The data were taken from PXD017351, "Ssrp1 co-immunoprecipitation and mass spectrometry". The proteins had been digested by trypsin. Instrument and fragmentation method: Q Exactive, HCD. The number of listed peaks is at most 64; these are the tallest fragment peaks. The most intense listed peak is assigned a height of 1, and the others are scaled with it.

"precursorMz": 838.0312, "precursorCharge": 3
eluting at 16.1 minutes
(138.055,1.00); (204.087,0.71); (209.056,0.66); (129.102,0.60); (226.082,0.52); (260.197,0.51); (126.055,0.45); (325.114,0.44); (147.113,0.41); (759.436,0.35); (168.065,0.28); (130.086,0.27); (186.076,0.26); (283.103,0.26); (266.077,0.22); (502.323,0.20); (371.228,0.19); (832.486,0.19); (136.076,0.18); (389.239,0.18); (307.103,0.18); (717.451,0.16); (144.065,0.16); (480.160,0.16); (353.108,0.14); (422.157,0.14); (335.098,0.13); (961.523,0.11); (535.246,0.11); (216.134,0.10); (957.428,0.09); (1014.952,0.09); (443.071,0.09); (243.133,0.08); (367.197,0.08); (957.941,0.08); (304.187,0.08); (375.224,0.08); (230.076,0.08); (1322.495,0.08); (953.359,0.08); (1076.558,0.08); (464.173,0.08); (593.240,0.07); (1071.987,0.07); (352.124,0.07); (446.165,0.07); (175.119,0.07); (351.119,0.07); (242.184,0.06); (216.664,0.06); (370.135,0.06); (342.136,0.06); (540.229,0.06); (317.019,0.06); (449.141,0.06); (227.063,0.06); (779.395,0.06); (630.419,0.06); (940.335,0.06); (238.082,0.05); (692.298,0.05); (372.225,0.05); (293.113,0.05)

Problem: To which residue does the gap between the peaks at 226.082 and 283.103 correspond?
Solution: Taking the difference yields 57.021, in agreement with glycine (G), residue mass 57.021.

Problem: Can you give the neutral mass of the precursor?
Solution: The neutral mass is 2511.072 Da, from (m/z − 1.00728) × 3.

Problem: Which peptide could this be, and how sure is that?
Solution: {"(pyro)-QNGSNDSDRYSDNDEDSKIELK": 0.99}

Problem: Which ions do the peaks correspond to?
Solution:
| m/z | ion |
|---|---|
| 129.102 | y1-H2O |
| 130.086 | y1-NH3 |
| 136.076 | immonium Y |
| 147.113 | y1 |
| 209.056 | b2-NH3 |
| 216.134 | internal SK |
| 226.082 | b2 |
| 230.076 | internal ND |
| 242.184 | y2-H2O |
| 243.133 | internal IE |
| 260.197 | y2 |
| 266.077 | b3-NH3 |
| 283.103 | b3 |
| 352.124 | b4-H2O |
| 353.108 | b4-NH3 |
| 370.135 | b4 |
| 371.228 | y3-H2O |
| 389.239 | y3 |
| 502.323 | y4 |
| 630.419 | y5 |
| 717.451 | y6 |
| 940.335 | b9-NH3 |
| 961.523 | y8 |
| 1014.952 | y17²⁺ |
| 1322.495 | b12 |